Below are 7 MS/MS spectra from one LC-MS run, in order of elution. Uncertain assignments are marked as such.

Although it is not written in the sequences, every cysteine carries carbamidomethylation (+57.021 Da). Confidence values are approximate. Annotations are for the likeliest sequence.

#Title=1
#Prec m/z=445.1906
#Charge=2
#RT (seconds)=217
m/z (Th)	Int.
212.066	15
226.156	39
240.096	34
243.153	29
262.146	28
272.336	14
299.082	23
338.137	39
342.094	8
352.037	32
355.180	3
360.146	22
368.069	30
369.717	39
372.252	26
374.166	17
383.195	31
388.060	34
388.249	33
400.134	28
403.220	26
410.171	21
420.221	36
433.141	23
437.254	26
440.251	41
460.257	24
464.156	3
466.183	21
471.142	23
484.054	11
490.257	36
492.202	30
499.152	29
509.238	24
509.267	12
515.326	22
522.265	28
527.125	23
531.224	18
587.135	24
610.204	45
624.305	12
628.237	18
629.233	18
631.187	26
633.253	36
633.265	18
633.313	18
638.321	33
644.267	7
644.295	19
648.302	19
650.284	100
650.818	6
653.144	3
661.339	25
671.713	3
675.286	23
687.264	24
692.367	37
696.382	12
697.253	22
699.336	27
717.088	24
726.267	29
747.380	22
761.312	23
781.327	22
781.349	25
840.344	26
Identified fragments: 262.15: y2; 490.26: y4; 650.28: y5; 761.31: y6; 240.10: b2; 400.13: b3; 628.24: b5; 360.15: y3-NH3; 633.27: y5-NH3; 697.25: b6-H2O
Peptide call: QE(-h2o)CLDSR
Confidence: 90%
Alternative assignments: -
Theoretical neutral mass: 888.3760 Da
Share of listed intensity explained: 19%
Bonds covered: 4 of 6
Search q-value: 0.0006

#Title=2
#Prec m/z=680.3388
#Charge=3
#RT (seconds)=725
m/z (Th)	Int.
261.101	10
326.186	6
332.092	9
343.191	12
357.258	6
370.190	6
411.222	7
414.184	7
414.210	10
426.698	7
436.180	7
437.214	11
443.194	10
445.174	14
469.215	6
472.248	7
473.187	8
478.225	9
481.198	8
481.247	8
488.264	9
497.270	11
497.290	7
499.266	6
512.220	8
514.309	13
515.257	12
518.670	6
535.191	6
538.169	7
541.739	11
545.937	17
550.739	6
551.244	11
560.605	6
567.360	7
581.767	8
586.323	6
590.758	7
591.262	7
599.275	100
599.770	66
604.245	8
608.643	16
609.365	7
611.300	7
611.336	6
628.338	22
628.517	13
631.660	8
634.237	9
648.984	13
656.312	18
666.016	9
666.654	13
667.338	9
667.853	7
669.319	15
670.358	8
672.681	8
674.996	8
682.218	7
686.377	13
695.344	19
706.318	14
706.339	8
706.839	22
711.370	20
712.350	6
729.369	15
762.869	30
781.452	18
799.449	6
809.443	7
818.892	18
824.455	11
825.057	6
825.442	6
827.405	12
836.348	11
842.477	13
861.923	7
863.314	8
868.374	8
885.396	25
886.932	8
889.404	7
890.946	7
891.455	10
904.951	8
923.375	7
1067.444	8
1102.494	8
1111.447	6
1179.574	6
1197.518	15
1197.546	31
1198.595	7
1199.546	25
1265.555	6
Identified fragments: 499.27: y4; 885.40: y7; 1197.55: y10; 599.28: y10²⁺; 706.34: y12²⁺; 890.95: y15²⁺; 515.26: b4; 628.34: b5; 842.48: b7; 481.25: y4-H2O; 868.37: y7-NH3; 541.74: y9-H2O²⁺; 590.76: y10-NH3²⁺; 711.37: b6-H2O; 712.35: b6-NH3; 824.46: b7-H2O; 825.44: b7-NH3; 591.26: y10-NH3²⁺ M+1; 891.46: y15²⁺ M+1
Peptide call: (carb)-SQKQITIPSQEQEHSQK
Confidence: 20%
Alternative assignments: SQK(carb)QITIPSQEQEHSQK [5%]

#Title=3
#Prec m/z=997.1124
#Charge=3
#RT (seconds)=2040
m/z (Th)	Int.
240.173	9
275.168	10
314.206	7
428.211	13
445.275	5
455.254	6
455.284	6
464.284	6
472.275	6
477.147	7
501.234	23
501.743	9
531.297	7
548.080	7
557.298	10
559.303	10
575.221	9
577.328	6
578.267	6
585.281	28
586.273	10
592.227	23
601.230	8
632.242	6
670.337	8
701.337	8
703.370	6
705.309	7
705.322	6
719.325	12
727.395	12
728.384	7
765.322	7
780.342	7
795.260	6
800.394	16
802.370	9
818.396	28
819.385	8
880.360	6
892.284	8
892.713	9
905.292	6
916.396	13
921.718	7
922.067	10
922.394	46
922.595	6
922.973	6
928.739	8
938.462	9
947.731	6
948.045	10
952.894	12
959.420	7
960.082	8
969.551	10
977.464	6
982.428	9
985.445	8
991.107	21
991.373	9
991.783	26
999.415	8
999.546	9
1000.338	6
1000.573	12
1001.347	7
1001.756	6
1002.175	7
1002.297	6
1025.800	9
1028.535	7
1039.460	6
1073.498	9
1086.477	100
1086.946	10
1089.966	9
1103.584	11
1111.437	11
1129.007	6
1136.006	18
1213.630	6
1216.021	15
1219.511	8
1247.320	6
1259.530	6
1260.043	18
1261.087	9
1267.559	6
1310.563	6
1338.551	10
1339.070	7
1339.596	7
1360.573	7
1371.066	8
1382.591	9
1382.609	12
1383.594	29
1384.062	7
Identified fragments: 557.30: y5; 501.23: y9²⁺; 585.28: y11²⁺; 780.34: y14²⁺; 952.89: y17²⁺; 1086.48: y20²⁺; 1136.01: y21²⁺; 1216.02: y22²⁺; 1259.53: y23²⁺; 1338.55: y25²⁺; 892.71: y25³⁺; 959.42: y27³⁺; 314.21: b3; 472.28: b5; 559.30: b6; 719.33: b7; 818.40: b8; 1028.54: b10; 1213.63: b12; 1382.61: y13-NH3; 880.36: y16-NH3²⁺; 800.39: b8-H2O; 991.11: p-H2O³⁺
Peptide call: ILSGTSCVPLGQCGCTEPAGSYHPVGER
Confidence: 90%
Alternative assignments: -
Theoretical neutral mass: 2988.3528 Da
Share of listed intensity explained: 35%
Bonds covered: 13 of 27
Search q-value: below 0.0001
Specificity: one end was not made by the enzyme

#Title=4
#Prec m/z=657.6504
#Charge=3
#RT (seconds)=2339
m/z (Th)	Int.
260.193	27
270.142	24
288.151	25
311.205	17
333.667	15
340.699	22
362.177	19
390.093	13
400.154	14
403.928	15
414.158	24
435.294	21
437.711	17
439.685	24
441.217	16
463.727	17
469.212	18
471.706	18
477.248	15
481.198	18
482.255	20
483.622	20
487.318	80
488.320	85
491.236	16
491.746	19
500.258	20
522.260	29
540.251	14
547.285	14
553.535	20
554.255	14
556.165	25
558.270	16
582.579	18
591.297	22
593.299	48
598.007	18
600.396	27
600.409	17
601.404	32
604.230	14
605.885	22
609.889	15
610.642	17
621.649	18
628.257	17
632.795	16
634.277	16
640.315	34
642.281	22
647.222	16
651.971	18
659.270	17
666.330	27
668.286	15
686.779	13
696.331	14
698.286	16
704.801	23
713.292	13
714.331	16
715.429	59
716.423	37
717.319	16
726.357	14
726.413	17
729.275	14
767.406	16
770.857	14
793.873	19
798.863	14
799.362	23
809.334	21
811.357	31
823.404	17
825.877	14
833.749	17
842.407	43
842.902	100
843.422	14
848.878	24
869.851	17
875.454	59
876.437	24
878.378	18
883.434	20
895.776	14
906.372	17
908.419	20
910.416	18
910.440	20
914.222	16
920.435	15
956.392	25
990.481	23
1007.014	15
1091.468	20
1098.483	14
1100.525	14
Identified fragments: 260.19: y2; 487.32: y5; 600.41: y6; 715.43: y7; 875.45: y8; 990.48: y9; 793.87: y15²⁺; 842.41: y16²⁺; 288.15: b3; 522.26: b5; 593.30: b6; 910.44: b9; 491.24: b10²⁺; 883.43: y17-NH3²⁺; 270.14: b3-H2O; 651.97: p-NH3³⁺; 469.21: PHAY internal; 540.25: PHAYA internal
Peptide call: STVPHAYAT(-h2o)ADCDLGAVLK
Confidence: 85%
Alternative assignments: -
Theoretical neutral mass: 1969.9568 Da
Share of listed intensity explained: 25%
Bonds covered: 11 of 18
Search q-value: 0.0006

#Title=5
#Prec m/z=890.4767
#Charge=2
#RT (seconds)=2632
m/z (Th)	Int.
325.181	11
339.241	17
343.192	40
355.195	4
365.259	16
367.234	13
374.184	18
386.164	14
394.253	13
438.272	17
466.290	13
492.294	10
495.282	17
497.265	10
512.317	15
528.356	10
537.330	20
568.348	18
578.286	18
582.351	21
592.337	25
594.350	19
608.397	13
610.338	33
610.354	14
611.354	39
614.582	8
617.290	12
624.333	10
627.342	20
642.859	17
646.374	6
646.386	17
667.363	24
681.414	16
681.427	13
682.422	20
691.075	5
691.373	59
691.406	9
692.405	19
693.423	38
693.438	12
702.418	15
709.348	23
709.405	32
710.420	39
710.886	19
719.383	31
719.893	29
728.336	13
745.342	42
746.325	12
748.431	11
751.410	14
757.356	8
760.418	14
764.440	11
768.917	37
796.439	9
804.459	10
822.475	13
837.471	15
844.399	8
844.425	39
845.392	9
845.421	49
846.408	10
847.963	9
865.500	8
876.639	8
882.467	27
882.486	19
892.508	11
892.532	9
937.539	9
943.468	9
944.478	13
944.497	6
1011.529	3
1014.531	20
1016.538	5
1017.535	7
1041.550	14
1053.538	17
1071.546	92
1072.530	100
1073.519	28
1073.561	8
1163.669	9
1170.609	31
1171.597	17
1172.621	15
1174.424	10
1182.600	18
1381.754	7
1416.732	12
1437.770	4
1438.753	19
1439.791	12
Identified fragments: 617.29: y6; 745.34: y7; 844.43: y8; 943.47: y9; 1014.53: y10; 1071.55: y11; 1170.61: y12; 1437.77: y15; 719.38: y15²⁺; 768.92: y16²⁺; 804.46: y17²⁺; 343.19: b4; 497.27: b6; 610.35: b7; 709.41: b8; 837.47: b10; 1163.67: b13; 728.34: y7-NH3; 1053.54: y11-H2O; 710.89: y15-NH3²⁺; 760.42: y16-NH3²⁺; 325.18: b4-H2O; 592.34: b7-H2O; 691.41: b8-H2O; 748.43: b9-H2O; 582.35: a7; 681.43: a8; 386.16: TNST(-h2o) internal
Peptide call: TAAVGPLVGAVVQGTNST(-h2o)R
Confidence: 30%
Alternative assignments: TAAVGPLVGAVVQGT(-h2o)NSTR [30%]; TAAVGPLVGAVVQGTNS(-h2o)TR [25%]

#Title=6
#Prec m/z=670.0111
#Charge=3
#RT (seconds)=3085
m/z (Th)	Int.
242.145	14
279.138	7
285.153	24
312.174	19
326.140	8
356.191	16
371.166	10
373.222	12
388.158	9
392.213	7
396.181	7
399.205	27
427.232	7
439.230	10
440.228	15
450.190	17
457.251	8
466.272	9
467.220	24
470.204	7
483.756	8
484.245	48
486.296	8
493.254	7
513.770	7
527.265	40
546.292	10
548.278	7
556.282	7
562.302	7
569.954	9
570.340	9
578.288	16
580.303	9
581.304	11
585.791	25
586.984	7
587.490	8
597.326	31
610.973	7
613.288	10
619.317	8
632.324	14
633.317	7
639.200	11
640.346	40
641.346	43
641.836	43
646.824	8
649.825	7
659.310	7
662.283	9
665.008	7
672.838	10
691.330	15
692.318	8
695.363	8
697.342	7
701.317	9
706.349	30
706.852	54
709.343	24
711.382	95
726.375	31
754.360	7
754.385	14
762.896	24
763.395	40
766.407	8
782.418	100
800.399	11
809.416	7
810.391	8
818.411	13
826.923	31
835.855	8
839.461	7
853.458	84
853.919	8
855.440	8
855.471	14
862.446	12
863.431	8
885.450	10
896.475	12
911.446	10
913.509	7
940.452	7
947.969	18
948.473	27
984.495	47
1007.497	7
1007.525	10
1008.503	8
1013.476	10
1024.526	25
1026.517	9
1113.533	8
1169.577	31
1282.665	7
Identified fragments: 312.17: y2; 399.21: y3; 527.27: y4; 640.35: y5; 711.38: y6; 782.42: y7; 853.46: y8; 427.23: y8²⁺; 984.50: y9; 1169.58: y11; 1282.67: y12; 641.84: y12²⁺; 706.35: y13²⁺; 762.90: y14²⁺; 826.92: y15²⁺; 862.45: y16²⁺; 947.97: y18²⁺; 285.15: b3; 356.19: b4; 484.25: b5; 597.33: b6; 726.38: b7; 839.46: b8; 896.48: b9; 1024.53: b10; 633.32: y12-NH3²⁺; 697.34: y13-H2O²⁺; 754.39: y14-NH3²⁺; 818.41: y15-NH3²⁺; 853.92: y16-NH3²⁺; 467.22: b5-NH3; 580.30: b6-NH3; 709.34: b7-NH3; 1007.50: b10-NH3; 371.17: GNAQ internal; 763.40: y14²⁺ M+1; 948.47: y18²⁺ M+1; 1008.50: b10-NH3 M+1
Peptide call: IGNAQIELGQMAAALQSHR
Confidence: 99%
Alternative assignments: -
Theoretical neutral mass: 2007.0320 Da
Share of listed intensity explained: 62%
Bonds covered: 16 of 18
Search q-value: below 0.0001
Specificity: one end was not made by the enzyme

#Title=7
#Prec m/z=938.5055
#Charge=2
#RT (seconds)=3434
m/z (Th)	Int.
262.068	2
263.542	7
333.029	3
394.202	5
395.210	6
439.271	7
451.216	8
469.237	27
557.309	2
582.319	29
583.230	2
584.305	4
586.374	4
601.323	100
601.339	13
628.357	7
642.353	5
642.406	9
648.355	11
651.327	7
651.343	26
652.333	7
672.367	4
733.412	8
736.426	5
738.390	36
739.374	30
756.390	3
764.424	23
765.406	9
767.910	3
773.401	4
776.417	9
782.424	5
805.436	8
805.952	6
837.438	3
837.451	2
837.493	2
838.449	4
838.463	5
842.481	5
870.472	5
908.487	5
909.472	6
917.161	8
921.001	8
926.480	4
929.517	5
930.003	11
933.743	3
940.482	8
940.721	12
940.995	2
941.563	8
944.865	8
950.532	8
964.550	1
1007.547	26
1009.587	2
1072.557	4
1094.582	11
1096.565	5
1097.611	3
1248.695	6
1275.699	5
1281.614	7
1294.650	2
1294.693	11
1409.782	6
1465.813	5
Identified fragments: 601.32: y5; 738.39: y6; 837.45: y7; 950.53: y8; 1007.55: y9; 1094.58: y10; 1294.69: y12; 776.42: y15²⁺; 469.24: b6; 582.32: b7; 782.42: b9; 926.48: b11; 1275.70: b14; 584.31: y5-NH3; 767.91: y15-NH3²⁺; 394.20: b5-H2O; 451.22: b6-H2O; 651.34: b8-H2O; 764.42: b9-H2O; 908.49: b11-H2O; 929.52: p-H2O²⁺; 930.00: p-NH3²⁺
Peptide call: (+26)-AGLGSGLSLSGIVHPELSR
Confidence: 40%
Alternative assignments: (+26)-AGLGSGLSLSGLVHPELSR [40%]

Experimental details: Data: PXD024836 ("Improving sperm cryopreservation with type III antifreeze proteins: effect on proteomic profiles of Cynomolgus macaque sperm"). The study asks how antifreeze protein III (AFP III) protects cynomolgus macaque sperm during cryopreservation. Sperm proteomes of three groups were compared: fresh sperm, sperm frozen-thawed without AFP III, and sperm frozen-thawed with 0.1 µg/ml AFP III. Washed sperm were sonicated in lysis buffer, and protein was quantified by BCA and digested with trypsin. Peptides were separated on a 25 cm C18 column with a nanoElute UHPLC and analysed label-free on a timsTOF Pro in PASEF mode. enzyme=trypsin. Tandem mass spectra were obtained on timsTOF Pro.